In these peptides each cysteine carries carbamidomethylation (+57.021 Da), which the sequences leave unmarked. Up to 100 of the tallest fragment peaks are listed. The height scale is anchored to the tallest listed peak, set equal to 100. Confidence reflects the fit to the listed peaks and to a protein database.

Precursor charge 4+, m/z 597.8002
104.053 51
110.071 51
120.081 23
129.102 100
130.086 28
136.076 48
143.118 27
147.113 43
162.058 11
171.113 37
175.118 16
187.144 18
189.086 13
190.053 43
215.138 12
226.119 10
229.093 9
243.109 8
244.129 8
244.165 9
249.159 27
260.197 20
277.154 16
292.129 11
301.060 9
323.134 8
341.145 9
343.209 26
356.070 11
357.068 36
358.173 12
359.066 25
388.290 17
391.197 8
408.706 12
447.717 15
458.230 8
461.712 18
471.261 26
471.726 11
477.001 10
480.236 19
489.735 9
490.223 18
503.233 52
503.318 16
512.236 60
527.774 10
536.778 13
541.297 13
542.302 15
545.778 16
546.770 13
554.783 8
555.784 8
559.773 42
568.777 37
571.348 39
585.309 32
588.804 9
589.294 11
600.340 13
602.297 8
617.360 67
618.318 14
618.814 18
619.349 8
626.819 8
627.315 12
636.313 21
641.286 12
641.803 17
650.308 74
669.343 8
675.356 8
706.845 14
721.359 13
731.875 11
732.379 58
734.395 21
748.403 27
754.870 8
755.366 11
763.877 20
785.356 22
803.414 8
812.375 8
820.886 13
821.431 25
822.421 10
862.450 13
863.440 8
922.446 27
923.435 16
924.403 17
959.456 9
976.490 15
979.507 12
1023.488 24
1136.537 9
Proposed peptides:
* [Acetyl]-M[Oxidation]DIRPNHTIYINNMNDKIK: very strong
Mods: acetylation on the N-terminus and oxidation on M1 | Formula: C102H166N30O32S2 | Precursor mass error: -0.4 ppm | Explained intensity: 56% | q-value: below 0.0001 | Order not shown by the fragments: D2-N6
Peaks accounted for: 104.05 = imm M, 110.07 = imm H, 129.10 = y1-H2O, 130.09 = y1-NH3, 136.08 = imm Y, 147.11 = y1, 162.06 = a1, 187.14 = internal-TI-CO, 190.05 = b1, 215.14 = internal-TI, 229.09 = internal-NN, 244.13 = internal-DK, 249.16 = internal-IY-CO, 260.20 = y2, 277.15 = internal-IY, 358.17 = internal-NDK, 388.29 = y3, 391.20 = internal-YIN, 461.71 = b7²⁺, 480.24 = y8-NH3²⁺, 503.23 = b8-H2O²⁺, 503.32 = y4, 512.24 = b8²⁺, 536.78 = y9-NH3²⁺, 559.77 = b9-H2O²⁺, 568.78 = b9²⁺, 600.34 = y5-NH3, 617.36 = y5, 626.82 = y10²⁺, 627.32 = y10²⁺ M+1, 641.80 = b10-NH3²⁺, 650.31 = b10²⁺, 706.85 = b11²⁺, 721.36 = b6-CH4SO, 748.40 = y6, 754.87 = b12-H2O²⁺, 755.37 = b12-NH3²⁺, 763.88 = b12²⁺, 785.36 = b6, 812.38 = b13-NH3²⁺, 820.89 = b13²⁺, 862.45 = y7, 959.46 = y8-NH3, 976.49 = y8, 1136.54 = b9

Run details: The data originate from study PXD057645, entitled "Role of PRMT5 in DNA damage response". The sample material stems from Homo sapiens. Sample conditions: treatment: untreated. Digest: trypsin. Run on Orbitrap Exploris 240, fragmented with HCD.